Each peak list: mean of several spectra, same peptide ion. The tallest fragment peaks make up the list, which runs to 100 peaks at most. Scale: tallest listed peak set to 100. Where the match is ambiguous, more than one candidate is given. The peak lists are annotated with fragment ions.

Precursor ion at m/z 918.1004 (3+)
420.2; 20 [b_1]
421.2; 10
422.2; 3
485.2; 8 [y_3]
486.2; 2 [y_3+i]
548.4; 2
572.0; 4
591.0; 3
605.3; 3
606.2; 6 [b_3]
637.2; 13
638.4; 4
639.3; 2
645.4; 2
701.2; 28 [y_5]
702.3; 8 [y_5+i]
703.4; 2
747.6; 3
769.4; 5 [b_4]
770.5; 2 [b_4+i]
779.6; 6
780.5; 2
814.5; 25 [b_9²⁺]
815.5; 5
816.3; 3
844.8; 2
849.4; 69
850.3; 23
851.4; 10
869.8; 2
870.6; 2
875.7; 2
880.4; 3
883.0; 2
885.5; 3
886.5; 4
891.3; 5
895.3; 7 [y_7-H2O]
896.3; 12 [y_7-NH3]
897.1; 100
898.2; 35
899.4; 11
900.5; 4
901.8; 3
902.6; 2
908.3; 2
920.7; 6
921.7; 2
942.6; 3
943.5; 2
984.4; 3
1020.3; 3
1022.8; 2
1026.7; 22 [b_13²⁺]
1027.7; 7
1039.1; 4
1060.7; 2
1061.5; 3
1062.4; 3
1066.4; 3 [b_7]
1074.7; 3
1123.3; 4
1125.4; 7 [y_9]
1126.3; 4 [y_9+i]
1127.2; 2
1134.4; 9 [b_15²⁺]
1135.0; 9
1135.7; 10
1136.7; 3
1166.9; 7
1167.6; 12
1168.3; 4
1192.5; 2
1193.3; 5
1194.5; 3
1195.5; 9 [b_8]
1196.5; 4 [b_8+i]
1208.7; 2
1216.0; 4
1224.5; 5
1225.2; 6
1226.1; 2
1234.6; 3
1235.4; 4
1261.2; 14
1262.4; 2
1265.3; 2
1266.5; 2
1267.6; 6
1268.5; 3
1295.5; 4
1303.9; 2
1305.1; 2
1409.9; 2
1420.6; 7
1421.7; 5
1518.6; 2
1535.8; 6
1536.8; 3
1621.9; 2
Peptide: (+304.21)-DGEYEPAEK(+304.21)PDPDTDYM(+15.99)R - 99%
Mods: an iTRAQ 8-plex tag on the N-terminus, an iTRAQ 8-plex tag on K9 and oxidation on M17
Chemical formula: C104[13C]14H178N28[15N]2O43S
Monoisotopic mass: 2751.2795 Da
Share of listed intensity explained: 25%
Residues whose order the peaks leave open: G2-E3, E5-A7, P10-D13, T14-D15, Y16-R18

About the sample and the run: The biological material was derived from Arabidopsis thaliana. The fragmentation method was CID. Low-resolution MS/MS; allow 0.5 m/z on fragment masses.